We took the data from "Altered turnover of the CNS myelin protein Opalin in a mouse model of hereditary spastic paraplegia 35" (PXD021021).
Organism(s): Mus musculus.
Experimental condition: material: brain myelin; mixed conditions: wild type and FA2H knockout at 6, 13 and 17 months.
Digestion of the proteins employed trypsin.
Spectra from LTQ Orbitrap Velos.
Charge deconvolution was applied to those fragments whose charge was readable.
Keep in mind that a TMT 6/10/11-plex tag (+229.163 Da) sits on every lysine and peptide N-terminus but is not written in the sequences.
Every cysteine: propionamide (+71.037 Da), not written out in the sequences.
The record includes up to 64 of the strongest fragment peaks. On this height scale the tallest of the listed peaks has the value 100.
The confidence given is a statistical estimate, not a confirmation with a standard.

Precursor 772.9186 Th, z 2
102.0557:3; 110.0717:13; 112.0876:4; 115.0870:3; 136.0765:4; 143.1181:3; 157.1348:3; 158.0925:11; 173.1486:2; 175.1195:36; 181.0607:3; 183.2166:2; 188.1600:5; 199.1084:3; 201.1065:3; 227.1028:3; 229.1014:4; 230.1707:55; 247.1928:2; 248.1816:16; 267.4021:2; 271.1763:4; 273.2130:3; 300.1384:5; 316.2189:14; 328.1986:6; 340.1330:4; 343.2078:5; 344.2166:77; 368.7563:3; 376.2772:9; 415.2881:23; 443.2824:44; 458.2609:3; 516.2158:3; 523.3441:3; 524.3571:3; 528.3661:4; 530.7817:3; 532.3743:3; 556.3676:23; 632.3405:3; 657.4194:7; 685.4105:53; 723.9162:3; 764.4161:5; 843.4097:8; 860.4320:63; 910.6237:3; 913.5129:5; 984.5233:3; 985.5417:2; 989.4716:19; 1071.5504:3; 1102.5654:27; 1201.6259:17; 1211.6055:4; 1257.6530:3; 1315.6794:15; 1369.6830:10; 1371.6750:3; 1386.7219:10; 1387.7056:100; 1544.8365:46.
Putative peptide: NVIEPMASEGLR
ID confidence: 99%
Also possible: -
Chemical formula: C63[13C]4H114N17[15N]O21S; Precursor mass error: -0.3 ppm; Intensity explained: 70%; Protein match: Plasma membrane calcium-transporting ATPase 4 (Atp2b4, Q6Q477); Protein positions: 626-637; Order taken from the database: P5-M6, E9-G10
Interpreted peaks:
102.0557  immonium E
112.0876  immonium R-NH3
158.0925  y1-NH3
175.1195  y1
199.1084  EP-CO internal
201.1065  PM-CO internal
227.1028  EP internal
229.1014  PM internal
230.1707  cleaved tag
271.1763  y2-NH3
300.1384  PMA internal
316.2189  a1
328.1986  y3-NH3
344.2166  b1
415.2881  a2
443.2824  b2
516.2158  PMASE internal
528.3661  a3
556.3676  b3
632.3405  y6
657.4194  a4
685.4105  b4
764.4161  prec-NH3^2+
843.4097  y8-NH3
860.4320  y8
913.5129  b6
984.5233  b7
989.4716  y9
1071.5504  b8
1102.5654  y10
1201.6259  y11
1257.6530  b10
1544.8365  prec